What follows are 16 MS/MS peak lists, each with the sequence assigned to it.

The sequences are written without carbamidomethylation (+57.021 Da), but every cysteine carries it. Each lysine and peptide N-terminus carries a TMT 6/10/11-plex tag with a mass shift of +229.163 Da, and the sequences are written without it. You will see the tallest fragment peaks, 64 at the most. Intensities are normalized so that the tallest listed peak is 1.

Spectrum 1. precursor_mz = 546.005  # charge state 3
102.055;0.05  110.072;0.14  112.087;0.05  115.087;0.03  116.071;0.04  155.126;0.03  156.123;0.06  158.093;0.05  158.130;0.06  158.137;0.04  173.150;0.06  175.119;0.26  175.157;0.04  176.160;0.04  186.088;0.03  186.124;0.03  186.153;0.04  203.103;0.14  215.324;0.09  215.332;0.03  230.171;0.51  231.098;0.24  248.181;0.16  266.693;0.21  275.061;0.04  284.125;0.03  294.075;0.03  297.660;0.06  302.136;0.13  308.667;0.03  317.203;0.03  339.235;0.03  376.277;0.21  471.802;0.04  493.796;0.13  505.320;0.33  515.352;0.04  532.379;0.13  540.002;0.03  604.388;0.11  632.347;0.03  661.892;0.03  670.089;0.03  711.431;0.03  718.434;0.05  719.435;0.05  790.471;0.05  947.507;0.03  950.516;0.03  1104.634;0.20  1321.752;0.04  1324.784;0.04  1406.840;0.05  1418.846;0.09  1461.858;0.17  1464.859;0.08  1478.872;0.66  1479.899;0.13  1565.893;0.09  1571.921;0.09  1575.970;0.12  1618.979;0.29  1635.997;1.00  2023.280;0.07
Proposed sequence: SVSEKDKR
Probability correct: 90%
From protein: E3 ubiquitin-protein ligase RBBP6 (RBBP6, Q7Z6E9) | Protein's organism: Homo sapiens | Precursor neutral mass: 1634.993 Da | Order not shown by the fragments: V2-E4, K5-D6
Assignments: 102.055: imm(E), 112.087: imm(R-17), 158.093: y1-17, 175.119: y1, 230.171: whole tag, 266.693: y2(2+), 317.203: b1, 515.352: y2-17, 532.379: y2, 540.002: precursor-18(3+), 632.347: b4, 1104.634: b6, 1635.997: precursor

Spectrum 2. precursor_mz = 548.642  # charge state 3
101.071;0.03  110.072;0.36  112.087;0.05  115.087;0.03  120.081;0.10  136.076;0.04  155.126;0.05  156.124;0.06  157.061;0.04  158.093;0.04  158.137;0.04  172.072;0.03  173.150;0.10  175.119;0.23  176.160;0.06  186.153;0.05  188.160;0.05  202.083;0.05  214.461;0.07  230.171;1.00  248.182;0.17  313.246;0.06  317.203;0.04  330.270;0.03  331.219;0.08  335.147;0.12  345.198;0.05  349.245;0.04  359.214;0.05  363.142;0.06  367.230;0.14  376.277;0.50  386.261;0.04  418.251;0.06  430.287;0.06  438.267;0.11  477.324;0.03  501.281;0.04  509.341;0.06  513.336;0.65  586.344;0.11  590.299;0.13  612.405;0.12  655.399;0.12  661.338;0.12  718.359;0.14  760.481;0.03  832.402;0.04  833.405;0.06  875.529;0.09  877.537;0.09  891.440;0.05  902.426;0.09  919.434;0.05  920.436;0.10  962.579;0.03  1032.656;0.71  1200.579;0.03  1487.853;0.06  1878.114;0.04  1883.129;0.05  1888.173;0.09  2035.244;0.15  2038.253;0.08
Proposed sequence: DSTGAGNSLVHK
Probability correct: 99%
From protein: Metal-response element-binding transcription factor 2 (MTF2, Q9Y483) | Protein's organism: Homo sapiens | Precursor neutral mass: 1642.904 Da | Order not shown by the fragments: S2-G4
Assignments: 110.072: imm(H), 230.171: whole tag, 317.203: a1, 345.198: b1, 376.277: y1, 513.336: y2, 590.299: b4, 612.405: y3, 661.338: b5, 718.359: b6, 832.402: b7, 891.440: a8, 919.434: b8

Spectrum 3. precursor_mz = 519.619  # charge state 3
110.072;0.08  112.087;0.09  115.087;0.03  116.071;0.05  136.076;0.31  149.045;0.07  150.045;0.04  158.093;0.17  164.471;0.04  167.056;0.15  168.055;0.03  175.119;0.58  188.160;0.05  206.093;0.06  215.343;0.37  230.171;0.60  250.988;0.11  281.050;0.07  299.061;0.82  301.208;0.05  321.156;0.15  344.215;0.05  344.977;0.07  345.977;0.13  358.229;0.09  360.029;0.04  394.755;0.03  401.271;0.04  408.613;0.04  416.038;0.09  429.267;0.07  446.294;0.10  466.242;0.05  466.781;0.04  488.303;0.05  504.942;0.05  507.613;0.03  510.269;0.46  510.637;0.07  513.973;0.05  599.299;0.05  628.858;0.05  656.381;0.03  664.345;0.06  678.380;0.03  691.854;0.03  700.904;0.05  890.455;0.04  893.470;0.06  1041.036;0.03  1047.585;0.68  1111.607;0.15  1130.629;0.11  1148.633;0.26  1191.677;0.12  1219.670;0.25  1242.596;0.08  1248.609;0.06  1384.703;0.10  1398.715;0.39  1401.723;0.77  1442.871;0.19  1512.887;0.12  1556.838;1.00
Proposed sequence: NSKGSDTAYR
Probability correct: 99%
From protein: Collagen alpha-1(XI) chain (COL11A1, P12107) | Protein's organism: Homo sapiens | Precursor neutral mass: 1555.835 Da | Order not shown by the fragments: S2-K3, G4-S5
Assignments: 112.087: imm(R-17), 136.076: imm(Y), 158.093: y1-17, 175.119: y1, 230.171: whole tag, 321.156: y2-17, 344.215: b1, 394.755: b3(2+), 466.781: b5(2+), 510.269: y4, 1047.585: b6, 1130.629: b7-18, 1148.633: b7, 1191.677: a8, 1219.670: b8, 1556.838: precursor

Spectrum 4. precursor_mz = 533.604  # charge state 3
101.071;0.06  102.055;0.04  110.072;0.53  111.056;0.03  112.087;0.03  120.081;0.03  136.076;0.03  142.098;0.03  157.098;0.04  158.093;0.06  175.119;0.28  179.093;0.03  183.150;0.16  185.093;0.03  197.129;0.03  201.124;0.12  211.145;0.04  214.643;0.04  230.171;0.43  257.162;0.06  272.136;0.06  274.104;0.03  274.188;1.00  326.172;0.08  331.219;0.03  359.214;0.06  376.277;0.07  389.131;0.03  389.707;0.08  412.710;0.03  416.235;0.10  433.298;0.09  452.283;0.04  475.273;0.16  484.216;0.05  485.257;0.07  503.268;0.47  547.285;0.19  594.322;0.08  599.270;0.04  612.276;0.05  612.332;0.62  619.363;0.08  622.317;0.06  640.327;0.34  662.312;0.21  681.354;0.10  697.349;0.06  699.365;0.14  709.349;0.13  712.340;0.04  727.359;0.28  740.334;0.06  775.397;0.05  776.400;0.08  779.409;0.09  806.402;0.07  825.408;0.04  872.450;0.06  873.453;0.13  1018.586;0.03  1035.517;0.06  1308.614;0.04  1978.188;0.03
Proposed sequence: EGSHSPLDSADVR
Probability correct: 99%
From protein: G-protein-signaling modulator 1 (GPSM1, Q86YR5) | Protein's organism: Homo sapiens | Precursor neutral mass: 1597.790 Da | Order not shown by the fragments: S9-D11
Assignments: 102.055: imm(E), 110.072: imm(H), 112.087: imm(R-17), 157.098: int. SP-28, 158.093: y1-17, 175.119: y1, 183.150: int. PL-28, 185.093: int. SP, 211.145: int. PL, 230.171: whole tag, 257.162: y2-17, 274.104: int. DSA, 274.188: y2, 326.172: int. PLD, 331.219: a1, 359.214: b1, 389.131: int. DSAD, 412.710: b6(2+), 416.235: b2, 475.273: a3, 485.257: b3-18, 503.268: b3, 547.285: y5, 599.270: int. PLDSAD, 612.332: a4, 622.317: b4-18, 640.327: b4, 662.312: y6, 699.365: a5, 709.349: b5-18, 727.359: b5, 775.397: y7, 806.402: b6-18, 872.450: y8

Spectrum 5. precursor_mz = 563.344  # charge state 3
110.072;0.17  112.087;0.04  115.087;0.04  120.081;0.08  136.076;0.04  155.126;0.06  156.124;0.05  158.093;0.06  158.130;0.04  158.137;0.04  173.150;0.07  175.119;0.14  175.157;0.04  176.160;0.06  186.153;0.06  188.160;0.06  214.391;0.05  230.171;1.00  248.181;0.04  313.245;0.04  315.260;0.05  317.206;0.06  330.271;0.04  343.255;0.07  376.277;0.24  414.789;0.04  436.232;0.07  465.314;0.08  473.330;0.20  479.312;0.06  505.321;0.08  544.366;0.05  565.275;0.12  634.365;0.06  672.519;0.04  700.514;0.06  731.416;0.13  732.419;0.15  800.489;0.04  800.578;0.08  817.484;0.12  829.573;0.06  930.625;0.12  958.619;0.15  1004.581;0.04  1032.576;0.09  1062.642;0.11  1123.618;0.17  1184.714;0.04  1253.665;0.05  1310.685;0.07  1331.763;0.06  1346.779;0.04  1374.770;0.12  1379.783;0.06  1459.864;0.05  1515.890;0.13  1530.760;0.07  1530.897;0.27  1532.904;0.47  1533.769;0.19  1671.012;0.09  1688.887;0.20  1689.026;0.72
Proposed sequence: LKQEPEEK
Probability correct: 90%
From protein: Membrane-associated guanylate kinase, WW and PDZ domain-containing protein 3 (MAGI3, Q5TCQ9) | Protein's organism: Homo sapiens | Precursor neutral mass: 1687.010 Da | Order not shown by the fragments: none
Assignments: 230.171: whole tag, 315.260: a1, 343.255: b1, 376.277: y1, 414.789: b3(2+), 479.312: b4(2+), 505.321: y2, 634.365: y3, 672.519: a2, 700.514: b2, 731.416: y4, 800.578: a3

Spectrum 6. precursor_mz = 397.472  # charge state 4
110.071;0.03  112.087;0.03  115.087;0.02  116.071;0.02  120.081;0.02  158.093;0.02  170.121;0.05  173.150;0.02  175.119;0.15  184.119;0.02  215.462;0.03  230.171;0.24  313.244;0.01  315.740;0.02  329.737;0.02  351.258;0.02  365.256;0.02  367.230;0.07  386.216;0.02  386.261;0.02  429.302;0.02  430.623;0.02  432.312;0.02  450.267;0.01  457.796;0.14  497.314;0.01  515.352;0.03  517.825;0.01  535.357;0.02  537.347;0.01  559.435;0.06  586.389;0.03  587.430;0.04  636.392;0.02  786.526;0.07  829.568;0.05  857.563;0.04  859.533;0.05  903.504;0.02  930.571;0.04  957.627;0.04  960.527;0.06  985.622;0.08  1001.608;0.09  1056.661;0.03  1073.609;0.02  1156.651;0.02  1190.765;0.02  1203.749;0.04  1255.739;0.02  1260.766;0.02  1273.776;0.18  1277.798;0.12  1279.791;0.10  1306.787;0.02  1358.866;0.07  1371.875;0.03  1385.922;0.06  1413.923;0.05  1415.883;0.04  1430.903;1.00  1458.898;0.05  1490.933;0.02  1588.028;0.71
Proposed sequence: HM[Oxidation]LGKCPNR
Probability correct: 90%
From protein: Zinc finger CCCH-type antiviral protein 1-like (ZC3HAV1L, Q96H79) | Protein's organism: Homo sapiens | Precursor neutral mass: 1585.859 Da | Order not shown by the fragments: K5-C6, P7-N8
Assignments: 110.071: imm(H), 112.087: imm(R-17), 158.093: y1-17, 175.119: y1, 184.119: b1(2+), 230.171: whole tag, 367.230: b1, 386.216: y3, 450.267: b2-64, 903.504: y5, 960.527: y6, 1073.609: y7, 1156.651: y8-64

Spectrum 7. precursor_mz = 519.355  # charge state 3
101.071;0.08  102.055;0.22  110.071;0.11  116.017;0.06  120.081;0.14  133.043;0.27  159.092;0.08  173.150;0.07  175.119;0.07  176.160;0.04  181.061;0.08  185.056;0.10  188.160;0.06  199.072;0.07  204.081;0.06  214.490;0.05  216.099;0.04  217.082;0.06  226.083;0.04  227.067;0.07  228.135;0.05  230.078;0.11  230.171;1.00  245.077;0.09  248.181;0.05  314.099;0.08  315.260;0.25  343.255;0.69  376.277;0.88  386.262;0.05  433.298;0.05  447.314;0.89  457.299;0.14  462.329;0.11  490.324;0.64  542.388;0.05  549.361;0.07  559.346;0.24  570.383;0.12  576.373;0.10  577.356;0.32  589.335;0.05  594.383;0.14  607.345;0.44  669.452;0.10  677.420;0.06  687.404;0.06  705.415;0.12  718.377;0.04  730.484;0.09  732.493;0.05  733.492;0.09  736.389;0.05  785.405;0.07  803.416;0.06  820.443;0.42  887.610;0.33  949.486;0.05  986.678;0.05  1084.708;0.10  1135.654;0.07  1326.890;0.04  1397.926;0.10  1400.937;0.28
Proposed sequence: LNLVPKGK
Probability correct: 99%
From protein: Chromatin assembly factor 1 subunit A (CHAF1A, Q13111) | Protein's organism: Homo sapiens | Precursor neutral mass: 1555.043 Da | Order not shown by the fragments: P5-K6
Assignments: 230.171: whole tag, 315.260: a1, 343.255: b1, 376.277: y1, 433.298: y2, 457.299: b2, 542.388: a3, 570.383: b3, 669.452: b4, 887.610: y4, 986.678: y5

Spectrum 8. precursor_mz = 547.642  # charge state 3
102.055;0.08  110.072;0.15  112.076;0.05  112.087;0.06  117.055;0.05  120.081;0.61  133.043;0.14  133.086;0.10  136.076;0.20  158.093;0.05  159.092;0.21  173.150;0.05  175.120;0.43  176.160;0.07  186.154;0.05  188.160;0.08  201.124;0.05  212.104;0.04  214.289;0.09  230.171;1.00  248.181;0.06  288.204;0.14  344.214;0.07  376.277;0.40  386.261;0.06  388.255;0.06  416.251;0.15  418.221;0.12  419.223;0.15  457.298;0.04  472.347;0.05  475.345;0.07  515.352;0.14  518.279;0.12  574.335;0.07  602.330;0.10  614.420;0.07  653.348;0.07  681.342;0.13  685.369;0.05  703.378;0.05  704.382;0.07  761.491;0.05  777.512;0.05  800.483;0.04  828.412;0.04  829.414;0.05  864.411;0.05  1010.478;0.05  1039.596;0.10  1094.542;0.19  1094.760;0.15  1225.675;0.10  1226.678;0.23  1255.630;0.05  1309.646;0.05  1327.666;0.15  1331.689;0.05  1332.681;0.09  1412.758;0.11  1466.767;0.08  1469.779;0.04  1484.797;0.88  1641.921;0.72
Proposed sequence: WWTCFVKR
Probability correct: 99%
From protein: Actin-related protein 2/3 complex subunit 3 (ARPC3, O15145) | Protein's organism: Homo sapiens | Precursor neutral mass: 1639.904 Da | Order not shown by the fragments: C4-F5, V6-K7
Assignments: 112.087: imm(R-17), 120.081: imm(F), 133.043: imm(C(cam)), 158.093: y1-17, 159.092: imm(W), 175.120: y1, 230.171: whole tag, 388.255: a1, 416.251: b1, 515.352: y2-17, 574.335: a2, 602.330: b2, 614.420: y3-17, 685.369: b3-18, 703.378: b3, 761.491: y4-17, 1010.478: b5, 1039.596: y6, 1225.675: y7

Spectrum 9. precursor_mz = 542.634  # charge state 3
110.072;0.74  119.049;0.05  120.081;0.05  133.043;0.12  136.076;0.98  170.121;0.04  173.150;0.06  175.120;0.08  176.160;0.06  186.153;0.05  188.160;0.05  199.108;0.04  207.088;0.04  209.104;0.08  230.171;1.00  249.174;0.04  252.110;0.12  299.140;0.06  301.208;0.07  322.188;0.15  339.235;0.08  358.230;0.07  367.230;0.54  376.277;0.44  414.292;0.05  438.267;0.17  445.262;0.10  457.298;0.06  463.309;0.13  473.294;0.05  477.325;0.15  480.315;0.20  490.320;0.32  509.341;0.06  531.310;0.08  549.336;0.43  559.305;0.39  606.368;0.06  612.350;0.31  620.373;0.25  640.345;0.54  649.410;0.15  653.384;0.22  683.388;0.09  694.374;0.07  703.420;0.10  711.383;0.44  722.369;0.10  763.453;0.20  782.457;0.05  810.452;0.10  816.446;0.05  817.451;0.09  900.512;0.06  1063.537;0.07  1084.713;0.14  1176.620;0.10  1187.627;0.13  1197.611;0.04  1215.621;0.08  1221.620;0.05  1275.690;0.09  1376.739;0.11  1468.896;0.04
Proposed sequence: HLCAVYYNK
Probability correct: 99%
From protein: Phenylalanine--tRNA ligase beta subunit (FARSB, Q9NSD9) | Protein's organism: Homo sapiens | Precursor neutral mass: 1624.880 Da | Order not shown by the fragments: none
Assignments: 110.072: imm(H), 133.043: imm(C(cam)), 136.076: imm(Y), 230.171: whole tag, 339.235: a1, 367.230: b1, 376.277: y1, 473.294: y2-17, 480.315: b2, 490.320: y2, 612.350: a3, 640.345: b3, 653.384: y3, 683.388: a4, 711.383: b4, 782.457: a5, 810.452: b5, 816.446: y4

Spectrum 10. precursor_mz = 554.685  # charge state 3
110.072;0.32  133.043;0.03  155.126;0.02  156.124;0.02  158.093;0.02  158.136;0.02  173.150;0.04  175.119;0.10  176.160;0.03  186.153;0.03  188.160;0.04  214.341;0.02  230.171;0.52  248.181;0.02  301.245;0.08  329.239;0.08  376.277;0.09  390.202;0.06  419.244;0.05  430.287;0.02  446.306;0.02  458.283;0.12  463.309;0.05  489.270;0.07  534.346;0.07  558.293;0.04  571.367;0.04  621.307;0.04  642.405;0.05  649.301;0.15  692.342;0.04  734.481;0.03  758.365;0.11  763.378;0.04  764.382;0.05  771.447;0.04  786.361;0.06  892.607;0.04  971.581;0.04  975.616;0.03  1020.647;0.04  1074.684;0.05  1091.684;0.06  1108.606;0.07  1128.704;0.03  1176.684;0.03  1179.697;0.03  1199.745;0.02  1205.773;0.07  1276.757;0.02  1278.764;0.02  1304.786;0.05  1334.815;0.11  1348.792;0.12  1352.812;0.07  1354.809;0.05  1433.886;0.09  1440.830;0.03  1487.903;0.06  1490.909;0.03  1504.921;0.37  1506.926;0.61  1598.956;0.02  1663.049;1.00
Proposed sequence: VELAEKASK
Probability correct: 90%
From protein: Myosin-10 (MYH10, P35580) | Protein's organism: Homo sapiens | Precursor neutral mass: 1661.033 Da | Order not shown by the fragments: none
Assignments: 230.171: whole tag, 301.245: a1, 329.239: b1, 376.277: y1, 430.287: a2, 446.306: y4(2+), 458.283: b2, 463.309: y2, 534.346: y3, 571.367: b3, 642.405: b4, 771.447: b5, 1020.647: y5, 1091.684: y6, 1128.704: b6, 1199.745: b7

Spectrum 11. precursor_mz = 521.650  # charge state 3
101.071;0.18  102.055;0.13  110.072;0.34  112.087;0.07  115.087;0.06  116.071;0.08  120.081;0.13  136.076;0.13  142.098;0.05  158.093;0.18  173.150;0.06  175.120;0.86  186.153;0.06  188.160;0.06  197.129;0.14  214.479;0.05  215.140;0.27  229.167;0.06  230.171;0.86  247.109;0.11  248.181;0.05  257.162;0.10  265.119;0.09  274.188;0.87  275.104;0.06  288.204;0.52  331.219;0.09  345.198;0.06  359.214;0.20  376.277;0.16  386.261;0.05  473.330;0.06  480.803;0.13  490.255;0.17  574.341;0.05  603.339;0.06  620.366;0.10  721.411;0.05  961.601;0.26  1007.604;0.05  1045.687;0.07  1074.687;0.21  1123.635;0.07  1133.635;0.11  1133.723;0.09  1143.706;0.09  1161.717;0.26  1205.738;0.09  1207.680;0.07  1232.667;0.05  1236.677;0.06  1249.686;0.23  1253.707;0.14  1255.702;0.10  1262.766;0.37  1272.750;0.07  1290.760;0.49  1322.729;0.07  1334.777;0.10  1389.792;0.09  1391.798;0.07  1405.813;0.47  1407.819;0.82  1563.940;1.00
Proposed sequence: EMLKLSEVR
Probability correct: 99%
From protein: Nucleoprotein TPR (TPR, P12270) | Protein's organism: Homo sapiens | Precursor neutral mass: 1561.928 Da | Order not shown by the fragments: L5-E7
Assignments: 102.055: imm(E), 112.087: imm(R-17), 158.093: y1-17, 175.120: y1, 230.171: whole tag, 257.162: y2-17, 274.188: y2, 331.219: a1, 359.214: b1, 480.803: b4(2+), 490.255: b2, 603.339: b3

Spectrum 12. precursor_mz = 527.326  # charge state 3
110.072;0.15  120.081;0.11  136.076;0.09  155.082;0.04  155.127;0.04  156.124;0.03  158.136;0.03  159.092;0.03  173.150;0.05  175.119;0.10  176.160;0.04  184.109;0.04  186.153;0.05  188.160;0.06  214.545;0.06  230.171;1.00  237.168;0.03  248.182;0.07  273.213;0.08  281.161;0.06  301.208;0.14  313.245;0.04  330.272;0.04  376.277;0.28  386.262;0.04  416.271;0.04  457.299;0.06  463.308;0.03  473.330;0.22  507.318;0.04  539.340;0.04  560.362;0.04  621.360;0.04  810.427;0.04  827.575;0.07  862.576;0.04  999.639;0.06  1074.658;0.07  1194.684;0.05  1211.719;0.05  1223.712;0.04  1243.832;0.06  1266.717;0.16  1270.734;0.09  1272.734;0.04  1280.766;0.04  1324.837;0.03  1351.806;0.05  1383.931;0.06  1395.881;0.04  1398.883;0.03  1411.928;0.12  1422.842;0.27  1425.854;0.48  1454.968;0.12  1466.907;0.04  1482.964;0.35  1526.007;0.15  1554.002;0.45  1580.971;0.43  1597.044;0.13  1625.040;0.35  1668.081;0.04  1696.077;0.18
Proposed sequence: ALKGMNMK
Probability correct: 90%
From protein: RNA-binding protein 28 (RBM28, Q9NW13) | Protein's organism: Homo sapiens | Precursor neutral mass: 1578.956 Da | Order not shown by the fragments: L2-M5
Assignments: 230.171: whole tag, 273.213: a1, 301.208: b1, 376.277: y1, 507.318: y2, 621.360: y3

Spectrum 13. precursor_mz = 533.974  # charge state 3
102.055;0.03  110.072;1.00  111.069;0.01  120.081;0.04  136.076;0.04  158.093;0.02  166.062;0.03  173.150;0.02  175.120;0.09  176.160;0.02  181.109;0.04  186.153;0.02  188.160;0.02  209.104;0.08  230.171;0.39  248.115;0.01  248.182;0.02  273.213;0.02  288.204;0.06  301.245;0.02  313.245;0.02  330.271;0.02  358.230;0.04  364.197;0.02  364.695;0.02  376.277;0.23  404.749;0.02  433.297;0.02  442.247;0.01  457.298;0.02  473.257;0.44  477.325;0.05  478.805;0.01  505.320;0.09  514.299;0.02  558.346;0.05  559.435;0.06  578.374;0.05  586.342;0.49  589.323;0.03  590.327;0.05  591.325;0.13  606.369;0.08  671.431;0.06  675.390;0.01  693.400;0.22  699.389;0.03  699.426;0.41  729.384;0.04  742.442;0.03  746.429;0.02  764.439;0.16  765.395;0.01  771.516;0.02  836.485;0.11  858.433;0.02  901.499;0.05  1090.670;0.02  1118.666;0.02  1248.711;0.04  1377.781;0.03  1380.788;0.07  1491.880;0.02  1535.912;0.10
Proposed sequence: QDLIHASTEK
Probability correct: 99%
From protein: F-actin-uncapping protein LRRC16A (CARMIL1, Q5VZK9) | Protein's organism: Homo sapiens | Precursor neutral mass: 1598.900 Da | Order not shown by the fragments: none
Assignments: 102.055: imm(E), 110.072: imm(H), 181.109: int. HA-28, 209.104: int. HA, 230.171: whole tag, 358.230: b1, 376.277: y1, 442.247: y6-18(2+), 473.257: b2, 505.320: y2, 558.346: a3, 586.342: b3, 606.369: y3, 671.431: a4, 675.390: y4-18, 693.400: y4, 699.426: b4, 746.429: y5-18, 764.439: y5, 836.485: b5, 901.499: y6

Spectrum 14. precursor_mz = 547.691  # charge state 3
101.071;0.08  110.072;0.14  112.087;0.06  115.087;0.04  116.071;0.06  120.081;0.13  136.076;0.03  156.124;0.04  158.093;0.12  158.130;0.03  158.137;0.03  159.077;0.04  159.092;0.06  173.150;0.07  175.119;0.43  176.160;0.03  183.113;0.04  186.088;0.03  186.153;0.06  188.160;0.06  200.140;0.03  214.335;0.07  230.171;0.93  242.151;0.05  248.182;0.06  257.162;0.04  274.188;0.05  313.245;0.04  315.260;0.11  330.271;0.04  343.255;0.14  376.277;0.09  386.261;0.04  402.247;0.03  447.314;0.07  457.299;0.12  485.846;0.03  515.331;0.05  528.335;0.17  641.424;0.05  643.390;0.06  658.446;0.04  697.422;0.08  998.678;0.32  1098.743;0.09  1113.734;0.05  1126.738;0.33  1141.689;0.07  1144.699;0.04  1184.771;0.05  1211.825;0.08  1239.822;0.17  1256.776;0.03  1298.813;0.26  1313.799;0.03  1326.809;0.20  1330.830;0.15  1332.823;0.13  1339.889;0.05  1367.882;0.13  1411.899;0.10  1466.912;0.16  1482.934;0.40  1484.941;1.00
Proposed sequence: INALKQLQVR
Probability correct: 99%
From protein: Nucleosome assembly protein 1-like 4 (NAP1L4, Q99733) | Protein's organism: Homo sapiens | Precursor neutral mass: 1640.051 Da | Order not shown by the fragments: none
Assignments: 101.071: imm(Q), 112.087: imm(R-17), 158.093: y1-17, 175.119: y1, 230.171: whole tag, 257.162: y2-17, 274.188: y2, 315.260: a1, 343.255: b1, 402.247: y3, 457.299: b2, 515.331: y4, 528.335: b3, 641.424: b4, 643.390: y5, 998.678: b5, 1098.743: a6, 1113.734: y7, 1126.738: b6, 1184.771: y8, 1211.825: a7, 1239.822: b7, 1298.813: y9, 1339.889: a8, 1367.882: b8

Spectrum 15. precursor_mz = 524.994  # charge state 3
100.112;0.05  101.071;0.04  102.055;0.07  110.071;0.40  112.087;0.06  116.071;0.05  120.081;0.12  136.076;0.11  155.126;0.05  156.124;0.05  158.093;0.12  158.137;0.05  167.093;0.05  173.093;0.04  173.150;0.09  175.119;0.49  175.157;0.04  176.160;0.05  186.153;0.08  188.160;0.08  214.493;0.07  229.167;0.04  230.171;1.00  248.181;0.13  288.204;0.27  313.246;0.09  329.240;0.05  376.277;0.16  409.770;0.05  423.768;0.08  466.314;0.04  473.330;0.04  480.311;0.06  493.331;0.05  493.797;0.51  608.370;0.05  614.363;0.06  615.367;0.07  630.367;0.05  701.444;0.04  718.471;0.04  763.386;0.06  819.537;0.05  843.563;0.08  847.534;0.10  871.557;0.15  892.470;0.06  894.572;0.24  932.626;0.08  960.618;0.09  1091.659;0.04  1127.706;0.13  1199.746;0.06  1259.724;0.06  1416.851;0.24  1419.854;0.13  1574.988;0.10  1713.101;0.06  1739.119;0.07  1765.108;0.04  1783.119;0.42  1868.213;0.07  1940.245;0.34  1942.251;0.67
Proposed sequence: MKQLPAATVR
Probability correct: 90%
From protein: PMS1 protein homolog 1 (PMS1, P54277) | Protein's organism: Homo sapiens | Precursor neutral mass: 1571.960 Da | Order not shown by the fragments: M1-K2, P5-A6, A7-V9
Assignments: 101.071: imm(Q), 112.087: imm(R-17), 158.093: y1-17, 175.119: y1, 230.171: whole tag, 423.768: b3(2+), 480.311: b4(2+), 614.363: y6, 701.444: b2-17, 718.471: b2, 1127.706: b6

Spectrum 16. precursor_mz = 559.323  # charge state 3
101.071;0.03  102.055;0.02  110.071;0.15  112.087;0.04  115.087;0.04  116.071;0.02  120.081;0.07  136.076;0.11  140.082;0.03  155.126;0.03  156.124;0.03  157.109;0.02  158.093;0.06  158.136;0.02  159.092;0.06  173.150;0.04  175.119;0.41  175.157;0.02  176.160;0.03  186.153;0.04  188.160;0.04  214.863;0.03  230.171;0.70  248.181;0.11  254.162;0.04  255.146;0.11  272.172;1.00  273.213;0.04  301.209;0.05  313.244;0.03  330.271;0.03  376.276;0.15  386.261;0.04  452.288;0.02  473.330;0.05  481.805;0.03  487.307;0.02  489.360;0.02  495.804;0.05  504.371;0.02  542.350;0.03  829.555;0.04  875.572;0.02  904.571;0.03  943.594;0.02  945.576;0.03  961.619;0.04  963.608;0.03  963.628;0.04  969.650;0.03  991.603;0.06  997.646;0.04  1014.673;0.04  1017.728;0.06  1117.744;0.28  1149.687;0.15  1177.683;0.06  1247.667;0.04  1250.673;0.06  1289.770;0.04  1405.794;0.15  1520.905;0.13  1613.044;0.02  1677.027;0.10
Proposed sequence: NKTTSWLDPR
Probability correct: 99%
From protein: Transcriptional coactivator YAP1 (YAP1, P46937) | Protein's organism: Homo sapiens | Precursor neutral mass: 1674.947 Da | Order not shown by the fragments: N1-T4, W6-L7
Assignments: 112.087: imm(R-17), 157.109: y1-18, 158.093: y1-17, 159.092: imm(W), 175.119: y1, 230.171: whole tag, 254.162: y2-18, 255.146: y2-17, 272.172: y2, 452.288: b4(2+), 495.804: b5(2+), 1289.770: b7

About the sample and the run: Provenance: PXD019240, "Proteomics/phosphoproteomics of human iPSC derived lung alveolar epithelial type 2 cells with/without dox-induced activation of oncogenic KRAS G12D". Sample organism: Homo sapiens. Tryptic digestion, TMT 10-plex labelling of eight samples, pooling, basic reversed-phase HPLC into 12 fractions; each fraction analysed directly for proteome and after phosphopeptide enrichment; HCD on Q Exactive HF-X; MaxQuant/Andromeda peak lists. Proteins were cut into peptides with trypsin. Instrument = Q Exactive HF-X. Fragments with a clear isotope pattern were recalculated as singly charged ions.